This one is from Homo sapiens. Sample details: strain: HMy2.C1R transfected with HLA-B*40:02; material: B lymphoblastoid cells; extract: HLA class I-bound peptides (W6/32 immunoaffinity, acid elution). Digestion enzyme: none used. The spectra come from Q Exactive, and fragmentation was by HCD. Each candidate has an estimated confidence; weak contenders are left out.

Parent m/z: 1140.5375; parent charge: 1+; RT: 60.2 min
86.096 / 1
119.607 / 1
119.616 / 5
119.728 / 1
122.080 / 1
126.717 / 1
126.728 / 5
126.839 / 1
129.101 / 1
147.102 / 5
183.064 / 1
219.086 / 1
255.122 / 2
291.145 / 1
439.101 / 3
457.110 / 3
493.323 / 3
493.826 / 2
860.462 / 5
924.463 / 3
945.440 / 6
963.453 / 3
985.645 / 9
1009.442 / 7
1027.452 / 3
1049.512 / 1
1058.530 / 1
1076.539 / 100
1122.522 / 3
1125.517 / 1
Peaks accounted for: [(924.46, "y7"), (1009.44, "b8"), (860.46, "y7-CH4SO"), (945.44, "b8-CH4SO"), (1076.54, "precursor-CH4SO"), (1122.52, "precursor-H2O"), (86.10, "L/I immonium")]
Best hit: SEM[Oxidation]RFVQDL, 90%
PTMs: oxidation on M3
Formula: C48H77N13O17S
Precursor mass error: +1.9 ppm
Matched intensity: 69%
Bonds covered: 2 of 8
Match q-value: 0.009
Protein: Death-associated protein kinase 3 (DAPK3, O43293)
Position in protein: 429-437
Protein's organism: Homo sapiens
Neutral mass: 1139.530 Da